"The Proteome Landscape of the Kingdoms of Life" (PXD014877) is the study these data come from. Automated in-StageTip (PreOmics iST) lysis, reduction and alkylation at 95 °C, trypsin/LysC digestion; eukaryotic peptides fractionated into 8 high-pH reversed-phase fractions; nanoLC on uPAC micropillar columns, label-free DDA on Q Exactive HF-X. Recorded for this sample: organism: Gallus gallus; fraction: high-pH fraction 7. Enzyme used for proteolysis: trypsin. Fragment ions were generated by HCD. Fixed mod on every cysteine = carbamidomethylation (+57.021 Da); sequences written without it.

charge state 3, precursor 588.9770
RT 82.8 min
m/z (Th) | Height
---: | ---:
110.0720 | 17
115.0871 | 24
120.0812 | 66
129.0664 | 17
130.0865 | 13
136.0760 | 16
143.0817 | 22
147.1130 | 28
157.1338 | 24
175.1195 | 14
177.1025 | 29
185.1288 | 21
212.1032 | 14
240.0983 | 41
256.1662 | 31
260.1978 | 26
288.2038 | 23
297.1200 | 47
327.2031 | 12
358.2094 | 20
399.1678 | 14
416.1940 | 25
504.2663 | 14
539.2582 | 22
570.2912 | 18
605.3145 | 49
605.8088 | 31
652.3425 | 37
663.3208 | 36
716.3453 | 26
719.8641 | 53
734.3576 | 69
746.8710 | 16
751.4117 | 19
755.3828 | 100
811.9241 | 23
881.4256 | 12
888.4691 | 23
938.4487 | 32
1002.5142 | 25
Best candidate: AAIALDAHNHVLYSNR, probability 0.99
Modified residues: none
Formula: C77H121N25O23
Theoretical neutral mass: 1763.9067 Da
Mass error: +1.4 ppm
Intensity explained: 51%
Cleavages seen: 12 of 15
From protein: Stress-induced-phosphoprotein 1 (STIP1, A0A8V0X7X7)
Residues: 36-51
Species: Gallus gallus
Neutral mass: 1763.909 Da
Cleavage: one end was not made by the enzyme
Residues whose order the peaks leave open: Y13-N15
Fragment matches: 755.38: y13²⁺, 719.86: y12²⁺, 652.34: y5, 663.32: y11²⁺, 256.17: b3, 605.81: y10²⁺, 1002.51: y8, 115.09: a2, 157.13: int. AI-CO, 811.92: y14²⁺, 888.47: y7, 539.26: y4, 143.08: b2, 185.13: int. AI, 751.41: y6, 570.29: y9²⁺, 110.07: imm(H), 746.87: y13-NH3²⁺, 136.08: imm(Y), 175.12: y1, 327.20: b4